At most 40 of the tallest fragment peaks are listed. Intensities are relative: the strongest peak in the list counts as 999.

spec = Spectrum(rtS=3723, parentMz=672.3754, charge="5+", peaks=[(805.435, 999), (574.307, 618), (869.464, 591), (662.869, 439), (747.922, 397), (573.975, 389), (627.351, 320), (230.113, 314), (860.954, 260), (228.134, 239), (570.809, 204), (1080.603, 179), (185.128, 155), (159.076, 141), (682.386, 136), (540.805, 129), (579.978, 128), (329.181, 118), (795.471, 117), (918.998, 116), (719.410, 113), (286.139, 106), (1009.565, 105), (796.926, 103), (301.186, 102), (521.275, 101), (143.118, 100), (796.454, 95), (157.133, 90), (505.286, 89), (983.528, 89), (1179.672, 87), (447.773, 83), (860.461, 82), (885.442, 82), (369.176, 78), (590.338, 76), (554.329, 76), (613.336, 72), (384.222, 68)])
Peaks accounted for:
885.442 y8
521.275 y9(2+)
570.809 y10(2+)
627.351 y11(2+)
662.869 y12(2+)
719.410 y13(2+)
747.922 y14(2+)
805.435 y15(2+)
869.464 y16(2+)
579.978 y16(3+)
918.998 y17(2+)
185.128 b2
384.222 b5
554.329 b7
682.386 b8
795.471 b9
1009.565 b11
1080.603 b12
1179.672 b13
796.926 y15-17(2+)
860.954 y16-17(2+)
157.133 a2
159.076 int(TG)
228.134 int(VQ)
230.113 int(TGA)
286.139 int(VDA)
329.181 int(TGAV)
Peptide call: LAAGAGLQLVDAVLTGAVQN(+0.98)GLALVRPPGHHGQR (98%)
Chemical formula: C147H245N47O43 | Theoretical neutral mass: 3356.8429 Da | Share of listed intensity explained: 74% | Bond coverage: 18 of 33 | From protein: Polyamine deacetylase HDAC10 (HDAC10, Q969S8) | Position in protein: 105-138 | Taxon: Homo sapiens | Order not shown by the fragments: L1-A2, A3-A5, G6-L7, V10-D11, L14-A17, P27-R34

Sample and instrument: Species sampled: Homo sapiens. Proteolysis was carried out with trypsin. The data were collected using HCD fragmentation.